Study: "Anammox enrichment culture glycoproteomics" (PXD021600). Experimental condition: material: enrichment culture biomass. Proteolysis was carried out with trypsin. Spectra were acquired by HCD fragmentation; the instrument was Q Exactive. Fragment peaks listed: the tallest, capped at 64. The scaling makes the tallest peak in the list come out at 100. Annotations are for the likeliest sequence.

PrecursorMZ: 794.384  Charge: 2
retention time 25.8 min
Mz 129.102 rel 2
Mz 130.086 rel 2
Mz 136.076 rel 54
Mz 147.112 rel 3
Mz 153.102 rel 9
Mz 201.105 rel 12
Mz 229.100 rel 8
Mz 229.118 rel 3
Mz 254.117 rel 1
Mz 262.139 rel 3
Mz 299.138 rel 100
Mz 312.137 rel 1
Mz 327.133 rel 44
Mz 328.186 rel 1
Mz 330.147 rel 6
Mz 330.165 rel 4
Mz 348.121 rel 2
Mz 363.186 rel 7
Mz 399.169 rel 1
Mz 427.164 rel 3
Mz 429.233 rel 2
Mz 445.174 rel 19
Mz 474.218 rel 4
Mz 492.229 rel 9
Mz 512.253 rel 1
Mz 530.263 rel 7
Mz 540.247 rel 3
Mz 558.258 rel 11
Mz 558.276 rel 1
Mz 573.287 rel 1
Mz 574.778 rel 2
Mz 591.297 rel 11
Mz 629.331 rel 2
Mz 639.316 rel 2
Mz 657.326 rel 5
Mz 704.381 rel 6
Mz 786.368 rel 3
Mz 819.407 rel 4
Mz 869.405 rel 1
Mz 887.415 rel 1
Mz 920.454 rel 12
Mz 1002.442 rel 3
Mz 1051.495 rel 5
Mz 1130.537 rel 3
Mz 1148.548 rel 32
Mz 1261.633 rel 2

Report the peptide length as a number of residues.
The peptide has 13 residues.

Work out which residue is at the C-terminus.
Residue: lysine (K).

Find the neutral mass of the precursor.
Subtract 1.00728 from the m/z and multiply the result by 2: 1586.753 Da.

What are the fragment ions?
y1 at 147.112, y2 at 262.139, y3 at 363.186, y4 at 492.229, y5 at 591.297, y6 at 704.381, y7 at 819.407, y8 at 920.454, y9 at 1051.495, y10 at 1148.548, y10^2 at 574.778, y11 at 1261.633, b2 at 327.133, y1-18 at 129.102, y1-17 at 130.086, y4-18 at 474.218, y5-18 at 573.287, y10-18 at 1130.537, a2 at 299.138, int PM-28 at 201.105, int PM at 229.100, int DI at 229.118, int PMT-18 at 312.137, int DIV at 328.186, int PMT at 330.147, int TDI at 330.165, int MTD at 348.121, int TDIV at 429.233, int PMTD at 445.174, int PMTDI at 558.258, int PMTDIV at 657.326, immonium Y at 136.076

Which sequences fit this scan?
YYIPMTDIVETDK
P(correct): 99%

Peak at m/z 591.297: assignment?
At m/z 591.297 the ion is y5, which denotes the last 5 residues (VETDK), charge 1+.

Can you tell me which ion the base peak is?
Ion a2 is the peak at m/z 299.138: the first 2 residues (YY), charge 1+, minus CO.